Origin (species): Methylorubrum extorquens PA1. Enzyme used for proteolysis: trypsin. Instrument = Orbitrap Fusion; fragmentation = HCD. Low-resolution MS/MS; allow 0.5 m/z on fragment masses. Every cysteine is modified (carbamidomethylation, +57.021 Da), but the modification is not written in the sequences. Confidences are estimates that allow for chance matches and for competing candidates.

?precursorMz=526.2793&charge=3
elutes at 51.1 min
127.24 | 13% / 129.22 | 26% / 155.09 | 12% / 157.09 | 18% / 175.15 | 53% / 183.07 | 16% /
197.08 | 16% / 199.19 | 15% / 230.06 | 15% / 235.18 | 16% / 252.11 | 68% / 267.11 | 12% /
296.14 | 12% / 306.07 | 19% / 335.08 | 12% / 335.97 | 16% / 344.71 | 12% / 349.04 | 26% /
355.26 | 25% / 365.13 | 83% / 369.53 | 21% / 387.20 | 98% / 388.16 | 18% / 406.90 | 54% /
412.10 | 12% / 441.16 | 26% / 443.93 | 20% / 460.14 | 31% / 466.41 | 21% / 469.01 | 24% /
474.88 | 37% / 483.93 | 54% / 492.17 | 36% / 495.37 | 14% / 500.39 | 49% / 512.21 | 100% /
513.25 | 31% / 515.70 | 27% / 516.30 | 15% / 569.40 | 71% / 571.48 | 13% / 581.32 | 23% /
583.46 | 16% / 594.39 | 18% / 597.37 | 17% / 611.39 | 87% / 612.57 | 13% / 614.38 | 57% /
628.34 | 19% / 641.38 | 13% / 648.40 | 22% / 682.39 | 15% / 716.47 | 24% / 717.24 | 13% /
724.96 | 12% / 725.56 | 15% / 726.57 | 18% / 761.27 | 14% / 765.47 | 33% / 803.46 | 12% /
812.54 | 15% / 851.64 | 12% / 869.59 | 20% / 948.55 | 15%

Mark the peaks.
{"b4": 512.21, "y3": 387.20, "b5": 611.39, "b3": 365.13, "b2": 252.11, "y5": 614.38, "y7(2+)": 406.90, "y9(2+)": 483.93, "y1": 175.15, "y4": 500.39, "b7": 765.47, "b4 M+1": 513.25, "y8": 869.59, "y3 M+1": 388.16, "y1-18": 157.09, "y5-17": 597.37, "y7": 812.54, "b5 M+1": 612.57}

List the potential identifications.
NHLFVPGPTNIPDR (0.99)

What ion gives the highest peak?
m/z 512.21: b4, the first 4 residues (NHLF), charge 1+.

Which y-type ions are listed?
y1, y3, y4, y5, y7, y8 and y9.